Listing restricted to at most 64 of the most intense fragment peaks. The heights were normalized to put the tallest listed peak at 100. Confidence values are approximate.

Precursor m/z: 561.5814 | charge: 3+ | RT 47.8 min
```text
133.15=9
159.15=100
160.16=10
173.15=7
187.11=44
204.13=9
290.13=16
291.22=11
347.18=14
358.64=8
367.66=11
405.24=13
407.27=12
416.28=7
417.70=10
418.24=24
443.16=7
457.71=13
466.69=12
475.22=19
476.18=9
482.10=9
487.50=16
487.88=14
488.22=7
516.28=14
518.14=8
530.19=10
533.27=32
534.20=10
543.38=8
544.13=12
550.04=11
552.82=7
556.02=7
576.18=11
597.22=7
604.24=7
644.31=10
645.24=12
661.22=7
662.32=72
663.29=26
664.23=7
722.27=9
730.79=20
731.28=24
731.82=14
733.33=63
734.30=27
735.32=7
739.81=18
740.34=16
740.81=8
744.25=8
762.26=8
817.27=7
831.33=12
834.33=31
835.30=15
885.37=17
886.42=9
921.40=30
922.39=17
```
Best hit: SVC(cam)EQGTSTAEQNSGK
Assignment confidence: 99%
Other contenders: n/a
PTMs: carbamidomethylation on C3 | Calculated mass: 1681.7213 Da | Explained intensity: 59% | Backbone bonds with an ion: 10 of 15 | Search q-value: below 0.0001
Peak assignments: a2 = 159.15, y6 = 662.32, y7 = 733.33, b2 = 187.11, y5 = 533.27, y8 = 834.33, y9 = 921.40, y7 13C = 734.30, y6 13C = 663.29, b14-H2O^2 = 731.28, y9 13C = 922.39, y8 13C = 835.30, y5-NH3 = 516.28, b3 = 347.18, y4 = 405.24, y6-NH3 = 645.24, b8-H2O = 831.33, b9-H2O^2 = 466.69, y5 13C = 534.20, y6-H2O or b6-NH3 = 644.31, y8^2 = 417.70, y2 = 204.13, b7 = 762.26, b6 = 661.22, b8-H2O^2 = 416.28

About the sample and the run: Taxonomy: Mus musculus. Proteins were digested with trypsin. Mass spectrometer: Orbitrap Fusion Lumos. Fragmentation method: HCD. Low-resolution MS/MS; allow 0.5 m/z on fragment masses.